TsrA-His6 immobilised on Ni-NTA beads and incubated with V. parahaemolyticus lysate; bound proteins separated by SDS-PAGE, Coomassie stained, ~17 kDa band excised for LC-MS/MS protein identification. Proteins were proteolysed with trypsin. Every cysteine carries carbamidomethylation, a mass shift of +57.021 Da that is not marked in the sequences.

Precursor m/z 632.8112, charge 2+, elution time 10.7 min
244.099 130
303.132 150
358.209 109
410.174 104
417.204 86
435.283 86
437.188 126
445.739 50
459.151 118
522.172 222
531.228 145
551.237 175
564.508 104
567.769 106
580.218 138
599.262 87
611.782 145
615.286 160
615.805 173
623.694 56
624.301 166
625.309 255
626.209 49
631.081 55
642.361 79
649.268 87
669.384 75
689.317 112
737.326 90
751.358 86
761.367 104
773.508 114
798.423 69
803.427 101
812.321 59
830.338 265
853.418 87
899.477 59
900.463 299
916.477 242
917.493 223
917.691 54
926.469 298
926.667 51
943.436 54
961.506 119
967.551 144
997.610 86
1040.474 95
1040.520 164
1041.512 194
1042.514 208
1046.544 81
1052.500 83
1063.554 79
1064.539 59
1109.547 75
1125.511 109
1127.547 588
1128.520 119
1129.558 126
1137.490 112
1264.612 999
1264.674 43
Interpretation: HSNEQAYLFR
Posterior probability: 99%
Modified residues: none; Calculated monoisotopic mass: 1263.5996 Da; Matched intensity: 31%; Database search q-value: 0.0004; Measured neutral mass: 1263.608 Da
Annotated peaks:
  669.384 y5
  926.469 y7
  1040.520 y8
  1127.547 y9
  830.338 b7
  943.436 b8
  1109.547 y9-18
  649.268 b6-18
  812.321 b7-18
  624.301 precursor-17^2
  1264.612 precursor